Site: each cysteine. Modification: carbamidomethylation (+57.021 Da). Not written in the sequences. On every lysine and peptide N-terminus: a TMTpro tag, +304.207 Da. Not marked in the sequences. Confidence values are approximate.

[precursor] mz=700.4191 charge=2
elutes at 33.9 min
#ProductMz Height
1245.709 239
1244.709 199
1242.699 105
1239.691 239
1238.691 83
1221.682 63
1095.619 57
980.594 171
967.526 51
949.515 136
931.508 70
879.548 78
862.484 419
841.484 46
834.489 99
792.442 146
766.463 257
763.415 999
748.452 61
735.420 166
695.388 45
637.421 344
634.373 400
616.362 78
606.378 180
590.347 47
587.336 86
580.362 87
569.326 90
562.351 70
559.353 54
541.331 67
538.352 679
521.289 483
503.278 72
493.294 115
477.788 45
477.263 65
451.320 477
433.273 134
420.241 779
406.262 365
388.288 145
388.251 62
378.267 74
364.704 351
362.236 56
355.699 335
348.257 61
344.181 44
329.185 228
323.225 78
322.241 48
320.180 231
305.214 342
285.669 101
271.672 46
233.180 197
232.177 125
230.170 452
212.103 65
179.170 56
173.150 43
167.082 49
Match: DTIEVSK (99%)
Modifications: only the fixed ones | Theoretical neutral mass: 1398.8215 Da | Mass error: +1.5 ppm | Share of listed intensity explained: 55% | Protein's organism: Rattus norvegicus | Observed mass: 1398.824 Da | Residues whose order the peaks leave open: none
Annotation: {"451.320": "y1 +K", "538.352": "y2 +S", "637.421": "y3 +V", "766.463": "y4 +E", "879.548": "y5 +I", "980.594": "y6 +T", "420.241": "b1 +D", "521.289": "b2 +T", "634.373": "b3 +I", "763.415": "b4 +E", "862.484": "b5 +V", "949.515": "b6 +S", "748.452": "y4-H2O", "503.278": "b2-H2O", "616.362": "b3-H2O", "931.508": "b6-H2O", "493.294": "a2", "606.378": "a3", "735.420": "a4", "834.489": "a5", "344.181": "TIE internal", "305.214": "tag ion"}

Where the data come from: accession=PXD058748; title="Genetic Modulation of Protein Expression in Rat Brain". Taxon: Rattus norvegicus. Experimental condition: material: whole brain. Proteins were digested with trypsin. Setup: Orbitrap Fusion, HCD.